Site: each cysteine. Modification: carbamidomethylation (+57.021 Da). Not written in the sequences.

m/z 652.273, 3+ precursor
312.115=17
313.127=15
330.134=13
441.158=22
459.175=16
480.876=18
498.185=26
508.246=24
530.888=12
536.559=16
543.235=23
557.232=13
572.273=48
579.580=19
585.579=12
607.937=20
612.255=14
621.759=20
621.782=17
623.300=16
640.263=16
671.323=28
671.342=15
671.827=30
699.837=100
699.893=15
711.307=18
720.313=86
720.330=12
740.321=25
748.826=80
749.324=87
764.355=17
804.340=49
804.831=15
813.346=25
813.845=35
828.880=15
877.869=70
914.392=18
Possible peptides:
  EAEEGPTGASESQDS[Phospho]PRK 60%
  EAEEGPTGASES[Phospho]QDSPRK 15%
  EAEEGPTGAS[Phospho]ESQDSPRK 15%
Same sequence; the site is what is uncertain.
Protein: SH3 and PX domain-containing protein 2A (SH3PXD2A, Q5TCZ1)
Species: Homo sapiens
Measured neutral mass: 1953.797 Da
Assignments under the best match: 699.837: y14-H3PO4²⁺, 749.324: y14²⁺ isotope, 720.313: y13²⁺, 748.826: y14²⁺, 877.869: y16²⁺, 804.340: y15-H2O²⁺, 572.273: y11-H3PO4²⁺, 813.845: y15²⁺ isotope, 671.827: y13-H3PO4²⁺ isotope, 671.323: y13-H3PO4²⁺, 498.185: b5-H2O, 813.346: y15²⁺, 740.321: y14-NH3²⁺, 508.246: y9-H3PO4²⁺, 441.158: b4-H2O, 711.307: y13-H2O²⁺, 764.355: y15-H3PO4²⁺, 312.115: b3-H2O, 459.175: b4, 828.880: y16-H3PO4²⁺, 804.831: y15-NH3²⁺, 612.255: y11-H2O²⁺, 557.232: y9²⁺, 330.134: b3, 585.579: y16³⁺

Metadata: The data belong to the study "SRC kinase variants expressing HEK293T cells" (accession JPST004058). Derived from Homo sapiens. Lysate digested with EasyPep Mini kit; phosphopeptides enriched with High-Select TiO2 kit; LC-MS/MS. Digestion enzyme: trypsin.